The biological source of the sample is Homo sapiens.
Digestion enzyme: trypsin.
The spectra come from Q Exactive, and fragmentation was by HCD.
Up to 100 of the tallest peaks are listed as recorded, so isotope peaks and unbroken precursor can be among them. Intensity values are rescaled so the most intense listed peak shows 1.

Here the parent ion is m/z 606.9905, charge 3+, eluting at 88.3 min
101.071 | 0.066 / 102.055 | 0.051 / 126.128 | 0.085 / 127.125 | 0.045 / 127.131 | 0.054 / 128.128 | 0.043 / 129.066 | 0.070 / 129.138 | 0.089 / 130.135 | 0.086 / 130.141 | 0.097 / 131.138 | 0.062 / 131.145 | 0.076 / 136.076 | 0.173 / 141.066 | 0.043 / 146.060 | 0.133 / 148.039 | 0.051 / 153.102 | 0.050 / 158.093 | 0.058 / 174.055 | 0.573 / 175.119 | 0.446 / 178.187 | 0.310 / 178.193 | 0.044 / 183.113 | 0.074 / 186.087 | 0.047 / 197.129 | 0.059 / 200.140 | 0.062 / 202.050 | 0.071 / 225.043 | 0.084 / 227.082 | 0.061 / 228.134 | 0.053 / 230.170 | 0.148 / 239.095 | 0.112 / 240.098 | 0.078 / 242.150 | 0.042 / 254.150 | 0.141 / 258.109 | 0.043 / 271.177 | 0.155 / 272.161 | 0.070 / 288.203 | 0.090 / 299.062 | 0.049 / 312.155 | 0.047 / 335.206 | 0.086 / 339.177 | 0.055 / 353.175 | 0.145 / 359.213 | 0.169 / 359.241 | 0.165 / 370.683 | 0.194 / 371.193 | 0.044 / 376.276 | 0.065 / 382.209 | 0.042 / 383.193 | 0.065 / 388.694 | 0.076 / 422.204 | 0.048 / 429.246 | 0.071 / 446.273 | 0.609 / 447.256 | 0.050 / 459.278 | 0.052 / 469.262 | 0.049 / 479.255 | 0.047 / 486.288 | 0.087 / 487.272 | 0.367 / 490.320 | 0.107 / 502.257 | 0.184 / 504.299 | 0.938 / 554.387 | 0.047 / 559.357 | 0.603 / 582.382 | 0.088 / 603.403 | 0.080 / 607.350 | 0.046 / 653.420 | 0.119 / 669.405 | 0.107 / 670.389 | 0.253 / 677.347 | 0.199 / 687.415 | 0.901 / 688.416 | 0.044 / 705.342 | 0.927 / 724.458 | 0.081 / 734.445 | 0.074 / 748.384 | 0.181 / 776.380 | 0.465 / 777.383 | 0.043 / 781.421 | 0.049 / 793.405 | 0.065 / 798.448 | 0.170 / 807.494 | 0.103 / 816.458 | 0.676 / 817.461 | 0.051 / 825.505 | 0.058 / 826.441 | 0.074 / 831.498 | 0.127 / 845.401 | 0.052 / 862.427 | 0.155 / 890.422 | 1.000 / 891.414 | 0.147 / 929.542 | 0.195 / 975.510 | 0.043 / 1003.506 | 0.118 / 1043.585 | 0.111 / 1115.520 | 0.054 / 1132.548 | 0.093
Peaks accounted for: Imm-Q (101.071); Imm-E (102.055); reporter (126.128); reporter (127.125); reporter (127.131); reporter (128.128); reporter (129.138); reporter (130.135); reporter (130.141); reporter (131.138); reporter (131.145); y1-NH3 (158.093); y1 (175.119); internal AN (186.087); internal NL-CO (200.140); internal NL (228.134); tag ion (230.170); internal EQ-H2O (240.098); internal QL (242.150); internal LSA-H2O (254.150); internal EQ (258.109); y2-NH3 (271.177); internal LSA (272.161); y2 (288.203); y6-H2O²⁺ (335.206); b1 (359.213); y3 (359.241); internal LEQ (371.193); y4-NH3 (429.246); y4 (446.273); a2 (459.278); b2-H2O (469.262); b2 (487.272); y5 (559.357); y6-H2O (669.405); y6-NH3 (670.389); a3 (677.347); y6 (687.415); y6 iso1 (688.416); b3 (705.342); a4 (748.384); b4 (776.380); b4 iso1 (777.383); y7-H2O (798.448); y7 (816.458); y7 iso1 (817.461); a5 (862.427); b5 (890.422); y8 (929.542); a6 (975.510); b6 (1003.506); y9 (1043.585); b7-NH3 (1115.520); b7 (1132.548)
Proposed peptide: (tmt)-EQW(diox)ANLEQLSAIR
Estimated confidence: probable, 90%
Modifications: a TMT 6/10/11-plex tag on the N-terminus and dioxidation on W3; Calculated monoisotopic mass: 1817.9475 Da; Share of listed intensity explained: 66%; Backbone bonds with an ion: 12 of 12; Protein: Spectrin beta chain, non-erythrocytic 1 (SPTBN1, Q01082); Protein positions: 724-736; Precursor neutral mass: 1817.950 Da; Order taken from the database: none